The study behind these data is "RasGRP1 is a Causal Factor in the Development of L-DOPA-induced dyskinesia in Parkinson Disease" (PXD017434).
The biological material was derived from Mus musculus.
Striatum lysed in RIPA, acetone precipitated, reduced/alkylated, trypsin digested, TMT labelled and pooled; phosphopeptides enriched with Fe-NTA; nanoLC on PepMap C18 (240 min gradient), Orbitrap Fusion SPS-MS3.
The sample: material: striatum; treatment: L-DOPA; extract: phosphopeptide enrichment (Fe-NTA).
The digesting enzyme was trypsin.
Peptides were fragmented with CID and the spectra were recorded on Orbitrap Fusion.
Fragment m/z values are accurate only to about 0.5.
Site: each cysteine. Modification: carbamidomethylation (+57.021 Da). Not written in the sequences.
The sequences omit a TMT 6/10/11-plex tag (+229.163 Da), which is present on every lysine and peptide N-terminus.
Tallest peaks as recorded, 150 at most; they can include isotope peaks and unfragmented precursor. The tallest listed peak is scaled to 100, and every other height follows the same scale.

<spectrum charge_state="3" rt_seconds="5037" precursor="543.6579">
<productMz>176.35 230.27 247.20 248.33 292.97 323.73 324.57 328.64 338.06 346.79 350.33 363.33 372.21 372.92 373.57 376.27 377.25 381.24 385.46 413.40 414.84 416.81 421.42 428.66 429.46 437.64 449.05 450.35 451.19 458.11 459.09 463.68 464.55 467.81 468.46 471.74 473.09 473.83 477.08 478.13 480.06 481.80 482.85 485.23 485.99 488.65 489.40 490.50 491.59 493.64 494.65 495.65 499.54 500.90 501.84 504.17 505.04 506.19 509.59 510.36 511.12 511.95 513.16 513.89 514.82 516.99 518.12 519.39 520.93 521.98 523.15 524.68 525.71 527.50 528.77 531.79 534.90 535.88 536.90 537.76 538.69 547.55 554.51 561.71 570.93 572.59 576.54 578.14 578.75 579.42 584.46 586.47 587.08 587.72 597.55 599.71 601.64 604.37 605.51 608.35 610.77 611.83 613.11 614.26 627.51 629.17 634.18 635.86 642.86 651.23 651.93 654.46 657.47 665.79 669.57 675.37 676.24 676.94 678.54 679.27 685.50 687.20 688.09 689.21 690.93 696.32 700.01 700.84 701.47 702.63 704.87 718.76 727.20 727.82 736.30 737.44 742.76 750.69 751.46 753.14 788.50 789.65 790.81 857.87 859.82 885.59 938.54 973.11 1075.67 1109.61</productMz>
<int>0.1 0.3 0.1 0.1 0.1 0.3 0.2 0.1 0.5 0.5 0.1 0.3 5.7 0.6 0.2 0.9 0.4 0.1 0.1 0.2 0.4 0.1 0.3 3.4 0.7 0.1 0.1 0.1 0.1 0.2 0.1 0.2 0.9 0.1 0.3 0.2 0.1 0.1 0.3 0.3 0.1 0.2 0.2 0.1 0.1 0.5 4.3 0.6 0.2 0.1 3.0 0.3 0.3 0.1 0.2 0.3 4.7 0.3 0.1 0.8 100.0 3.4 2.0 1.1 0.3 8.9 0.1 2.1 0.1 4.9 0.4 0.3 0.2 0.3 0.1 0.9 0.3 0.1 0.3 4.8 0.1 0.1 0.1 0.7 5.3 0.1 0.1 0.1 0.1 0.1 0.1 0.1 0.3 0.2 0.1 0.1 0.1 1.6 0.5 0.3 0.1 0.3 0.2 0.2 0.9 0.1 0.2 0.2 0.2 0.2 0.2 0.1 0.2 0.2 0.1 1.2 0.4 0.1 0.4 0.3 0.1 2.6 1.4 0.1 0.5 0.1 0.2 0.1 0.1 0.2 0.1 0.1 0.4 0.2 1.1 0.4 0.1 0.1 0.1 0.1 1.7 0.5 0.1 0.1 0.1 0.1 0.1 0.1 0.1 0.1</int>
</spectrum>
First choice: SKS(ph)LADIK - 50%; or S(ph)KSLADIK - 45%
Protein: Calmodulin-regulated spectrin-associated protein 2 (Camsap2, Q8C1B1); Species: Mus musculus; Neutral mass: 1627.952 Da
Explained peaks for the leading candidate: [(372.21, "b3-H3PO4(2+)"), (428.66, "b4-H3PO4(2+)"), (489.40, "y2"), (490.50, "y2 iso1"), (511.12, "parent-H3PO4(3+)"), (521.98, "b6-H3PO4(2+)"), (537.76, "parent-H2O(3+)"), (570.93, "b6(2+)")]